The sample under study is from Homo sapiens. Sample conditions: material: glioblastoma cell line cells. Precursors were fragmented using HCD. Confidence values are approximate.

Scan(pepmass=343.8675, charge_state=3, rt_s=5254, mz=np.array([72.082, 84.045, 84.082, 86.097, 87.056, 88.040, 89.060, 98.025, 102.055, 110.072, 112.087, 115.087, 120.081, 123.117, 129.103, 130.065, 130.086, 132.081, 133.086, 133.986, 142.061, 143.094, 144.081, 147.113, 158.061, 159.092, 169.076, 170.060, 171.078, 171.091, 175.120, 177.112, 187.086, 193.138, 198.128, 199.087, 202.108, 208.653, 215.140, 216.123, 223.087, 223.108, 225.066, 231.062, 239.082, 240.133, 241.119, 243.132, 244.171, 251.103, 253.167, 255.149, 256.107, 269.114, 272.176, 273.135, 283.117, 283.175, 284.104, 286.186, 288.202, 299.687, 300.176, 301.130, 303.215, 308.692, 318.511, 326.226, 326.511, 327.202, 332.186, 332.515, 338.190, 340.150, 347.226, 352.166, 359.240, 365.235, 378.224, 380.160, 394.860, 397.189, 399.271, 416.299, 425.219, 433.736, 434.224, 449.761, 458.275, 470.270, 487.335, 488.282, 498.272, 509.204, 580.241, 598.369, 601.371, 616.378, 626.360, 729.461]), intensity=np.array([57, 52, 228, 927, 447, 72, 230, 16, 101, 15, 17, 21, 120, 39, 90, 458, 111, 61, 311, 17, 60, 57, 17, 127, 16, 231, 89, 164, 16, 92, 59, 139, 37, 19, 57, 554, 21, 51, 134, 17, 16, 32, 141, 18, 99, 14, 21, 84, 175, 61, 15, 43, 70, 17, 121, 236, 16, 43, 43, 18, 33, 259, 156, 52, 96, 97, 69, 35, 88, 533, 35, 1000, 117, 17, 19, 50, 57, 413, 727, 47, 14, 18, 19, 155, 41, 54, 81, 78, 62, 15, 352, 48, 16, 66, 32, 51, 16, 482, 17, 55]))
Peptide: NWIEALRK
How sure: firm, 99%
Modifications: none
Chemical formula: C47H76N14O12
Error: +3.8 ppm
Bonds covered: 7 of 7
Taxon: Homo sapiens
Neutral mass: 1028.581 Da
Stretches of unproven order: none
Interpreted peaks: 84.05 [immonium E-H2O], 84.08 [immonium K-NH3], 86.10 [immonium L/I], 87.06 [a1], 102.06 [immonium E], 112.09 [immonium R-NH3], 129.10 [y1-H2O], 130.09 [y1-NH3], 147.11 [y1], 159.09 [immonium W], 208.65 [y3(2+)], 215.14 [internal IE-CO], 243.13 [internal IE], 244.17 [y4(2+)], 273.14 [a2], 283.12 [b2-H2O], 284.10 [b2-NH3], 286.19 [y2-NH3], 299.69 [y5-H2O(2+)], 300.18 [y5-NH3(2+)], 301.13 [b2], 303.22 [y2], 308.69 [y5(2+)], 338.19 [p-NH3(3+)], 365.24 [y6(2+)], 397.19 [b3-NH3], 399.27 [y3-NH3], 416.30 [y3], 449.76 [y7-NH3(2+)], 458.28 [y7(2+)], 470.27 [internal EALR], 487.34 [y4], 598.37 [y5-H2O], 616.38 [y5], 729.46 [y6]